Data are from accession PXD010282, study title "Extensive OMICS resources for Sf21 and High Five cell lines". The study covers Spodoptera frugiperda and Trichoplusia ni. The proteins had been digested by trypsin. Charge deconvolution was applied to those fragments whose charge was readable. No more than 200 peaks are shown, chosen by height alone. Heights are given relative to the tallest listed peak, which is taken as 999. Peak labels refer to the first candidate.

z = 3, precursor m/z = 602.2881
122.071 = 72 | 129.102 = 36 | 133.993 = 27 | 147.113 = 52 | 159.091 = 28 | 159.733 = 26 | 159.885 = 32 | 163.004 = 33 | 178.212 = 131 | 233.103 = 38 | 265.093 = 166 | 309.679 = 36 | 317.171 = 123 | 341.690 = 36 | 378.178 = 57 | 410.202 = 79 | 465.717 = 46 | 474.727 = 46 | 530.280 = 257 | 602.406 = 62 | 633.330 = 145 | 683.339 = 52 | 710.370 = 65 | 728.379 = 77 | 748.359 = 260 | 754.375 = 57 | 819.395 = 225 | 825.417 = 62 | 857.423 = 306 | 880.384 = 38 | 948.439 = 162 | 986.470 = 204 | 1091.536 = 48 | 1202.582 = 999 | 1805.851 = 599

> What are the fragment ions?
147.113 y1 +K | 633.330 y5 | 317.171 y5++ | 748.359 y6 +D | 819.395 y7 +A | 410.202 y7++ | 948.439 y8 +E | 474.727 y8++ | 530.280 b4 | 728.379 b6 +PT | 857.423 b7 +E | 986.470 b8 +E | 129.102 y1-H2O | 465.717 y8-H2O++ | 710.370 b6-H2O

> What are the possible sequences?
MRLEPTEEADSNREK
Chance of being right: 99%